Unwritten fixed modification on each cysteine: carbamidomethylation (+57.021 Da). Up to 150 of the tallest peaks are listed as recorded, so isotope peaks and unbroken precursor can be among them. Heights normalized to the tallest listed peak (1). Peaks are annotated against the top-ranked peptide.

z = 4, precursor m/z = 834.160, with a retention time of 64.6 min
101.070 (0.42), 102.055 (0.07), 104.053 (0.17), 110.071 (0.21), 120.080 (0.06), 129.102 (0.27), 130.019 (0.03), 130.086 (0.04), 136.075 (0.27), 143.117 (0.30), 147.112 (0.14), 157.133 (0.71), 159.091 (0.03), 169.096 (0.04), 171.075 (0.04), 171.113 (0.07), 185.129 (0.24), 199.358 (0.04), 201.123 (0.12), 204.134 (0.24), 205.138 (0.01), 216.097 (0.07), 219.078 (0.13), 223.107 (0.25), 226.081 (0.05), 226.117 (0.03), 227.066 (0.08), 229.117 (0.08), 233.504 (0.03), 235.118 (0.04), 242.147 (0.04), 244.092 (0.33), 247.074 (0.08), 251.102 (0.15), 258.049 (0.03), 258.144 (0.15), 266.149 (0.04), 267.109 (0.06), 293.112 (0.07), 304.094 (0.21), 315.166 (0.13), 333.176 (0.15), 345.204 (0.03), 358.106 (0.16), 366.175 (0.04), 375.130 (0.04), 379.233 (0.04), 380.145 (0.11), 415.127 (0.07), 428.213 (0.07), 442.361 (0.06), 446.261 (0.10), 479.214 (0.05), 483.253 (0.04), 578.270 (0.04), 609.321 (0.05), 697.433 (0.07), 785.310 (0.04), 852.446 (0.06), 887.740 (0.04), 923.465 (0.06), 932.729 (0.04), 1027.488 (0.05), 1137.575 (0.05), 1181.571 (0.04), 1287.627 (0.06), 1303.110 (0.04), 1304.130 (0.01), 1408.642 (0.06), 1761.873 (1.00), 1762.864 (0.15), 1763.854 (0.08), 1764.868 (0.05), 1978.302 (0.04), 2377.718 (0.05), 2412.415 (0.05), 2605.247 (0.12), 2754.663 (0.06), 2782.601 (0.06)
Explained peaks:
| m/z | ion |
|---|---|
| 101.070 | Q immonium |
| 102.055 | E immonium |
| 104.053 | M immonium |
| 110.071 | H immonium |
| 129.102 | y1-18 |
| 130.086 | y1-17 |
| 136.075 | Y immonium |
| 143.117 | internal-GI-28 |
| 147.112 | y1 |
| 157.133 | a2 |
| 169.096 | internal-PA |
| 171.113 | internal-GI |
| 185.129 | b2 |
| 201.123 | internal-IS |
| 204.134 | y2 |
| 205.138 | y2+i |
| 216.097 | internal-QD-28 |
| 219.078 | internal-DM-28 |
| 223.107 | internal-SY-28 |
| 229.117 | internal-EV |
| 235.118 | internal-HP |
| 244.092 | internal-QD |
| 247.074 | internal-DM |
| 251.102 | internal-SY |
| 258.144 | internal-GIS |
| 266.149 | internal-PPA |
| 267.109 | internal-EH |
| 293.112 | internal-YE |
| 304.094 | internal-DMG |
| 315.166 | y3-18 |
| 333.176 | y3 |
| 366.175 | internal-VEH |
| 375.130 | internal-QDM |
| 379.233 | internal-PPAL |
| 380.145 | internal-SYE |
| 428.213 | b4 |
| 446.261 | y4 |
| 479.214 | internal-SYEV |
| 609.321 | y5 |
| 852.446 | y7 |
| 923.465 | y8 |
| 1181.571 | y10 |
| 1761.873 | y16 |
| 1762.864 | y16+i |
| 1763.854 | y16+2i |
| 1764.868 | y16+3i |
| 2605.247 | y23 |
Top hit: ALQDMGISYEVVEHPPALTTEEADKYIEGK
Match confidence: high
Other candidates: n/a
Theoretical neutral mass: 3332.6122 Da; Intensity explained: 82%; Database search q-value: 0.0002; Precursor neutral mass: 3332.611 Da; Order not shown by the fragments: A1-L2, Q3-D4, M5-I7, S8-H14, P15-T20, D24-K25

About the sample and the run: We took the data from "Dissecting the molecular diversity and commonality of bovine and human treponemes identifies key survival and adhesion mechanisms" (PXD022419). The sample: material: cell pellet. The enzyme used for digestion was trypsin. Acquisition was done on Q Exactive.